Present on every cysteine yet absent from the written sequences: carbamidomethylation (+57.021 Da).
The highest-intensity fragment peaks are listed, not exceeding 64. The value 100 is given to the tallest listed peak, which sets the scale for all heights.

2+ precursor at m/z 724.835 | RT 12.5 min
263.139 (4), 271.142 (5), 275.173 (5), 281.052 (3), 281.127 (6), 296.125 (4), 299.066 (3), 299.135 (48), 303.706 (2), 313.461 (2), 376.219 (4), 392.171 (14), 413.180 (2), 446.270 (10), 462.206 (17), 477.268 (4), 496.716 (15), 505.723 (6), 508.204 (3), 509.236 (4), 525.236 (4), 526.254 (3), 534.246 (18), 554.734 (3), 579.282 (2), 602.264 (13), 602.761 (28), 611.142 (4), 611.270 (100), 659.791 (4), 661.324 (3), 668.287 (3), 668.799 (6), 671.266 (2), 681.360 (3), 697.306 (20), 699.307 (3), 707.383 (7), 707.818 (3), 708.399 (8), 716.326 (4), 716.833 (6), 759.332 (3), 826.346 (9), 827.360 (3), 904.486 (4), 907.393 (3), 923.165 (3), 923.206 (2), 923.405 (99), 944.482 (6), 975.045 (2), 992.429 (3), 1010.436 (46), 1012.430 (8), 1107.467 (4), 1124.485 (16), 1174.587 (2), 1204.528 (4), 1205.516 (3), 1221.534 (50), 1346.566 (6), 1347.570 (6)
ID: LNPNSPEYAAGCR
Estimated probability: 99%
Modifications: only the fixed ones; Theoretical neutral mass: 1447.6514 Da; Backbone bonds with an ion: 9 of 12; From protein: Uncharacterized protein (HNV28_34365, A0A7Y4IQ39); Taxon: Myxococcus xanthus; Order not fixed by the main ion series: G11-R13
Interpreted peaks:
- y11^2, 611.270
- y8, 923.405
- y11, 1221.534
- internal PNS, 299.135
- y9, 1010.436
- y11-NH3^2, 602.761
- y6, 697.306
- y5, 534.246
- y8^2, 462.206
- y10, 1124.485
- y9-H2O^2, 496.716
- y3, 392.171
- y11-H2O^2, 602.264
- y7, 826.346
- internal PNS-H2O, 281.127
- y9^2, 505.723
- prec-NH3^2 M+1, 716.833
- prec-NH3^2, 716.326
- b5-NH3, 509.236
- y12^2, 668.287
- y9-H2O, 992.429
- internal NPNS, 413.180

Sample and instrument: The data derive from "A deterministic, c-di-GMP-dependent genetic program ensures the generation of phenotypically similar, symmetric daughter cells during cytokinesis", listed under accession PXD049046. Species: Myxococcus xanthus. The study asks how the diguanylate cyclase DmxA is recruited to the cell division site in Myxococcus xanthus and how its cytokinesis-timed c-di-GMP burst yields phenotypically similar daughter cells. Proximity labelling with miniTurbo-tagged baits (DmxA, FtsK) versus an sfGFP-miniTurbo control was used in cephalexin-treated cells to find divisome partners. Experimental condition: material: cells; treatment: biotin 100 µM and cephalexin 35 µg/ml; time: 4 h; medium: 1% CTT liquid medium; extract: streptavidin enrichment of biotinylated proteins, on-bead tryptic digest. Proteolytic enzyme: trypsin. MS instrument: Orbitrap Exploris 480 | fragmentation: HCD.